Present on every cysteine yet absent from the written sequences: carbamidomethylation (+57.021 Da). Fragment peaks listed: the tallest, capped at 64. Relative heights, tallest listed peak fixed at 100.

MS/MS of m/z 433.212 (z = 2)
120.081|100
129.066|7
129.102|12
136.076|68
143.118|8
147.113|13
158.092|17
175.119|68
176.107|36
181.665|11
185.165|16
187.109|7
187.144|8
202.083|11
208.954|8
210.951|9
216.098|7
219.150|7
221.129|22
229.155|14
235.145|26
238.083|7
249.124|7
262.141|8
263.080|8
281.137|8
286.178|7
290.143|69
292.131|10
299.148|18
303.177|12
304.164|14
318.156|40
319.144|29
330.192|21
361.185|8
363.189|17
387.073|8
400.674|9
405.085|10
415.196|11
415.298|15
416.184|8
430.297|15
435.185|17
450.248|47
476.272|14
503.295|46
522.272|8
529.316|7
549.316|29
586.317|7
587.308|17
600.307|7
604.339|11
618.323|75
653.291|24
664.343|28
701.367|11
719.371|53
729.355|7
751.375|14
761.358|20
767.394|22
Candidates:
1. NSDVFQR (prob. 99%)
Protein match: Methionine--tRNA ligase (metG, P9WFU5) | Order not shown by the fragments: none
Peak assignments: 120.08 immonium F | 158.09 y1-NH3 | 175.12 y1 | 202.08 b2 | 303.18 y2 | 450.25 y3 | 549.32 y4 | 664.34 y5 | 751.38 y6

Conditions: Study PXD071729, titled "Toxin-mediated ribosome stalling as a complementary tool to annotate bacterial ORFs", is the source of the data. The sample comes from Mycobacterium tuberculosis H37Rv. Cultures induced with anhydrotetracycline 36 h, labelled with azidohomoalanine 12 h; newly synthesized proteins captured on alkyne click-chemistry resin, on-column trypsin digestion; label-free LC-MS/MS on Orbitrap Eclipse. Protease: trypsin. Tandem mass spectra were obtained on Orbitrap Eclipse.